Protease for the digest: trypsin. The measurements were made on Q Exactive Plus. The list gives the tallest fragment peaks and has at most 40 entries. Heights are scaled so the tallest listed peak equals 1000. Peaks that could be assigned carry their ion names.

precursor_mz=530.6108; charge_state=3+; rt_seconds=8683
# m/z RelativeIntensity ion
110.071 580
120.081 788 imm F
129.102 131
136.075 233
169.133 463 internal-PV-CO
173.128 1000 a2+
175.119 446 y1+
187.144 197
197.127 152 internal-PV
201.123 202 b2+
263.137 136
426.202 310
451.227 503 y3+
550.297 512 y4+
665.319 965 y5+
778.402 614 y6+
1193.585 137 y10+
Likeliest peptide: SLPVNDSVLDVFER (prob. 99%)
Modifications: none; Chemical formula: C70H112N18O24; Intensity explained: 78%; Bonds covered: 7 of 13; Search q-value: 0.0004; Measured neutral mass: 1588.811 Da; Residues whose order the peaks leave open: S1-L2, P3-V4, N5-V8, F12-E13